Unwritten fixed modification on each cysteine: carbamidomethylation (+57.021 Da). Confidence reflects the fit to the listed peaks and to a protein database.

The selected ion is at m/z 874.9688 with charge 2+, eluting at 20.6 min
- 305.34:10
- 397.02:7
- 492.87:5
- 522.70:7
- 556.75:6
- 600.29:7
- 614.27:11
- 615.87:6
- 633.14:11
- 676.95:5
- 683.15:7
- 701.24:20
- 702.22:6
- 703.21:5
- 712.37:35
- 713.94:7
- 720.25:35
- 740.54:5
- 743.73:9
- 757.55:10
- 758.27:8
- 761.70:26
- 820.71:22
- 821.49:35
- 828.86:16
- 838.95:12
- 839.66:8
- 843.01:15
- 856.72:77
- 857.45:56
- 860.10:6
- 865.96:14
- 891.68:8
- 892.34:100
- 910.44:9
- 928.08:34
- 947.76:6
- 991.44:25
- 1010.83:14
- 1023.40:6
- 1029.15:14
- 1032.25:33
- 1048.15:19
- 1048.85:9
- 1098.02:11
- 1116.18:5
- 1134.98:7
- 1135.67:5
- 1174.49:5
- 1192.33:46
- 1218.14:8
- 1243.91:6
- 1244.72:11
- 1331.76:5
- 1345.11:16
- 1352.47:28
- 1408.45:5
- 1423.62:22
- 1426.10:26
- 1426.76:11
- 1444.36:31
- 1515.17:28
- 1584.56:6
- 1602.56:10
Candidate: IIVACGSGVATSQTVASK
Match probability: 0.99
Close rivals: none found
Mods: only the fixed ones
Molecular formula: C73H129N21O26S
Mass error: +5.3 ppm
Explained intensity: 58%
Bond coverage: 14 of 17
Protein match: PTS system IIB component (Gat family) (C8U37_110107, A0A2T5IK50)
Residues: 4-21
Measured neutral mass: 1747.923 Da
Labelled peaks:
305.34,y3
397.02,b4
614.27,b6
633.14,y6
676.95,y14^2+
683.15,b7-18
701.24,b7
712.37,y15^2+
720.25,y7
758.27,b8
761.70,y16^2+
821.49,y8
857.45,b9
865.96,precursor-18^2+
892.34,y9
910.44,b10-18
928.08,b10
991.44,y10
1135.67,y12
1174.49,y13-18
1192.33,y13
1244.72,b13
1352.47,y14
1423.62,y15
1426.76,b15-18
1444.36,b15
1584.56,b17-18
1602.56,b17

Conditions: Sampled organism(s): Trichococcus patagoniensis. The study examines cold adaptation in the psychrotolerant bacterium Trichococcus patagoniensis, which grows best at 30 °C but can grow below 0 °C and produces exopolysaccharide in the cold. Proteomes of cells grown at 0 °C and 30 °C were compared in quadruplicate cultures. Each sample was split into 4 gel slices, and the exopolysaccharide was characterised. Conditions of this sample: strain: DSM 18806T; material: cells; treatment: growth at 30 °C; extract: French press lysate, in-gel tryptic digest; fraction: gel slice d. Enzyme used for proteolysis: trypsin. Fragment spectra were generated by CID and measured on LTQ Orbitrap. Expect fragment mass errors of up to 0.5 m/z.